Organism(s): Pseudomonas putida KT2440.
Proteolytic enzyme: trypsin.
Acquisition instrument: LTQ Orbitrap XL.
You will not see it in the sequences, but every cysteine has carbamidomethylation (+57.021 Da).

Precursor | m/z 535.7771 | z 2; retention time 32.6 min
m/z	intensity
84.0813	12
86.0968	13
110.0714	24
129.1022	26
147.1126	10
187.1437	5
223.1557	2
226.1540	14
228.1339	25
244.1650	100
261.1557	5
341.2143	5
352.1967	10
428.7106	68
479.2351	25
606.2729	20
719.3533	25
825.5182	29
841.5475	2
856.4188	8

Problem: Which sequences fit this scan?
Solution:
- ITHISEEGGK (confidence 99%)

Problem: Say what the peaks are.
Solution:
- y_1, 147.1126
- y_3, 261.1557
- y_6, 606.2729
- y_7, 719.3533
- y_8, 856.4188
- y_8++, 428.7106
- y_9++, 479.2351
- b_3, 352.1967
- y_1-H2O, 129.1022
- a_2, 187.1437
- immonium K-NH3, 84.0813
- immonium L/I, 86.0968
- immonium H, 110.0714